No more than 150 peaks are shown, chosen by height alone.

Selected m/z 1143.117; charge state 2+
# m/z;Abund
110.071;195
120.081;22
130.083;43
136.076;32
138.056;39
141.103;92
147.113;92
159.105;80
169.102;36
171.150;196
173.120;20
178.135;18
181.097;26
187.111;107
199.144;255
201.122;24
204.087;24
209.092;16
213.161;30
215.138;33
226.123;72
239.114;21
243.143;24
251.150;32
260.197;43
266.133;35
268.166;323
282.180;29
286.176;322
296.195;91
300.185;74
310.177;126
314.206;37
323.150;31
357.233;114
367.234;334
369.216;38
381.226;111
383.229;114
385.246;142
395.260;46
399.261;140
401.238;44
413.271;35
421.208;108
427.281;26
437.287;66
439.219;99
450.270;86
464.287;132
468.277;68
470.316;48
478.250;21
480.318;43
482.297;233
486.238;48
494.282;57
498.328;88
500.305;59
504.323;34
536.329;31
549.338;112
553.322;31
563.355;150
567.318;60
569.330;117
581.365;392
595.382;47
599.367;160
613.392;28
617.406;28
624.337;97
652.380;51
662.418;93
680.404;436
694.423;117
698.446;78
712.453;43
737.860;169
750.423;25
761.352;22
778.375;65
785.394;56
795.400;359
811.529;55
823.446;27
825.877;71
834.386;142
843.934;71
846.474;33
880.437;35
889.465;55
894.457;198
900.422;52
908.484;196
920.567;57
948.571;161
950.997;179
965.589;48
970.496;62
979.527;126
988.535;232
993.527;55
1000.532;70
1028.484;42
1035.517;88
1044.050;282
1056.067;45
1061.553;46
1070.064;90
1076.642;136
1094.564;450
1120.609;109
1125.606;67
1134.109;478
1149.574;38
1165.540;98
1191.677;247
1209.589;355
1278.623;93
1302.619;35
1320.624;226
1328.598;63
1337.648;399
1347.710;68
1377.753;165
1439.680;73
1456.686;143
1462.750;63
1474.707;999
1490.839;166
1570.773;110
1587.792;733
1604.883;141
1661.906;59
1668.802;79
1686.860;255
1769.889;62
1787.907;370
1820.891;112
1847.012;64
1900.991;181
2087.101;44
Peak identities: 147.113 y1 +K | 310.177 y2 +Y | 439.219 y3 +E | 624.337 y4 +K(+57.02) | 795.400 y6 +NG | 908.484 y7 +L | 1094.564 y8 +W | 1209.589 y9 +D | 1337.648 y10 +Q | 1474.707 y11 +H | 737.860 y11++ | 1587.792 y12 +L | 1686.860 y13 +V | 843.934 y13++ | 1787.907 y14 +T | 894.457 y14++ | 1900.991 y15 +L | 950.997 y15++ | 1000.532 y16++ +V | 2087.101 y17 +S | 1044.050 y17++ | 199.144 b2 +VV | 286.176 b3 +S | 385.246 b4 +V | 498.328 b5 +L | 698.446 b7 +TV | 811.529 b8 +L | 1076.642 b10 +HQ | 1191.677 b11 +D | 1377.753 b12 +W | 1490.839 b13 +L | 1604.883 b14 +N | 1661.906 b15 +G | 1847.012 b16 +K(+57.02) | 988.535 b17++ +E | 1070.064 b18++ +Y | 421.208 y3-H2O | 778.375 y6-NH3 | 1320.624 y10-NH3 | 1456.686 y11-H2O | 1570.773 y12-NH3 | 785.394 y12-H2O++ | 1769.889 y14-H2O | 268.166 b3-H2O | 367.234 b4-H2O | 480.318 b5-H2O | 581.365 b6-H2O | 979.527 b17-H2O++ | 1061.553 b18-NH3++ | 171.150 a2 | 1134.109 parent-H2O++ | 201.122 TV internal | 213.161 VL internal | 215.138 LT internal | 243.143 GK(+57.02) internal | 251.150 LH internal | 296.195 VLT-H2O internal | 314.206 VLT internal | 399.261 VSVL internal | 401.238 SVLT internal | 110.071 imm H | 136.076 imm Y
First choice: VVSVLTVLHQDWLNGK(+57.02)EYK [70%]
Precursor neutral mass: 2284.219 Da

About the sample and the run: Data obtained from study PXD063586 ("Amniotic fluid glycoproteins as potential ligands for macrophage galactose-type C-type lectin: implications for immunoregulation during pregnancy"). The sample derives from Homo sapiens. Recorded for this sample: material: amniotic fluid. The digest was prepared with trypsin. MS/MS acquired on Orbitrap Exploris 480.